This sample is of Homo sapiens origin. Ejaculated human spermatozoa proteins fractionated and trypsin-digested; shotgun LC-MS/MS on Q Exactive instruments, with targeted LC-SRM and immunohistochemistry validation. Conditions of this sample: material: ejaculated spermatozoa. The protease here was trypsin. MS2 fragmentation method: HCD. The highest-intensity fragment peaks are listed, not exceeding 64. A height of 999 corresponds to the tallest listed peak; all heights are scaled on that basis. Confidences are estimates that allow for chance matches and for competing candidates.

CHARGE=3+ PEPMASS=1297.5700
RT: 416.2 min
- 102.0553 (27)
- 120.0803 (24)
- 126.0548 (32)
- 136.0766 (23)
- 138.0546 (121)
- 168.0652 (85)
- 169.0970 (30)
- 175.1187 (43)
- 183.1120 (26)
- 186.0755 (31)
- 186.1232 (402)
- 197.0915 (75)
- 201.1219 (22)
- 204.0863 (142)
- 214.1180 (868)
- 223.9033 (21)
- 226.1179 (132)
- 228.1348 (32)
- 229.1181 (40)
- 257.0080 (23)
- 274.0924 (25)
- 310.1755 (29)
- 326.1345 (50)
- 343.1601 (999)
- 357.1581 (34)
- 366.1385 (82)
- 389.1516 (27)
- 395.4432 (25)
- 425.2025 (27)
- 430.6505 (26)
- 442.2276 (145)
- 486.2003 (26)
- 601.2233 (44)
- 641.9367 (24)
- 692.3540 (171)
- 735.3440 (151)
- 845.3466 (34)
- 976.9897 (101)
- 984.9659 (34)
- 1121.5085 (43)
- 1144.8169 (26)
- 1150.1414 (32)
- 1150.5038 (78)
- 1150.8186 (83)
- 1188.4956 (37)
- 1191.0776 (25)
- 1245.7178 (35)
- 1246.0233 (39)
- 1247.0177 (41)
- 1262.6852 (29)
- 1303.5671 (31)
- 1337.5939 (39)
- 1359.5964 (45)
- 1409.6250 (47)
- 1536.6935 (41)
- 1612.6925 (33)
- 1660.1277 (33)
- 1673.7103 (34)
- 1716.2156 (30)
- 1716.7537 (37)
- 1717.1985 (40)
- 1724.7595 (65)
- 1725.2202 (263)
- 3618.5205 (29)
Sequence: NVEVPQMEDMILDC(+57.02)ELN(+0.98)WHQASEGLTDYSFYR - 80%; alternatively NVEVPQ(+0.98)MEDMILDC(+57.02)ELNWHQASEGLTDYSFYR - 5%
The fragments leave the site open.
Protein match: Izumo sperm-egg fusion protein 1 (IZUMO1, Q8IYV9); Protein's organism: Homo sapiens
Peaks accounted for under the best match:
- 102.0553 (27) = Imm-E
- 120.0803 (24) = Imm-F
- 126.0548 (32) = ?
- 136.0766 (23) = Imm-Y
- 138.0546 (121) = ?
- 168.0652 (85) = ?
- 169.0970 (30) = ?
- 175.1187 (43) = y1
- 183.1120 (26) = ?
- 186.0755 (31) = ?
- 186.1232 (402) = a2
- 197.0915 (75) = b2-NH3
- 201.1219 (22) = internal VE-CO
- 204.0863 (142) = ?
- 214.1180 (868) = b2
- 223.9033 (21) = ?
- 226.1179 (132) = internal PQ
- 228.1348 (32) = ?
- 229.1181 (40) = internal VE
- 257.0080 (23) = ?
- 274.0924 (25) = ?
- 310.1755 (29) = ?
- 326.1345 (50) = b3-NH3
- 343.1601 (999) = b3
- 357.1581 (34) = internal PQM
- 366.1385 (82) = ?
- 389.1516 (27) = ?
- 395.4432 (25) = ?
- 425.2025 (27) = b4-NH3
- 430.6505 (26) = ?
- 442.2276 (145) = b4
- 486.2003 (26) = internal PQME
- 601.2233 (44) = internal PQMED
- 641.9367 (24) = ?
- 692.3540 (171) = ?
- 735.3440 (151) = y5
- 845.3466 (34) = ?
- 976.9897 (101) = ?
- 984.9659 (34) = ?
- 1121.5085 (43) = y9
- 1144.8169 (26) = ?
- 1150.1414 (32) = ?
- 1150.5038 (78) = ?
- 1150.8186 (83) = ?
- 1188.4956 (37) = ?
- 1191.0776 (25) = ?
- 1245.7178 (35) = ?
- 1246.0233 (39) = ?
- 1247.0177 (41) = ?
- 1262.6852 (29) = ?
- 1303.5671 (31) = ?
- 1337.5939 (39) = y11
- 1359.5964 (45) = y22++
- 1409.6250 (47) = ?
- 1536.6935 (41) = y13
- 1612.6925 (33) = y26++
- 1660.1277 (33) = ?
- 1673.7103 (34) = ?
- 1716.2156 (30) = y28-H2O++
- 1716.7537 (37) = ?
- 1717.1985 (40) = ?
- 1724.7595 (65) = ?
- 1725.2202 (263) = y28++
- 3618.5205 (29) = ?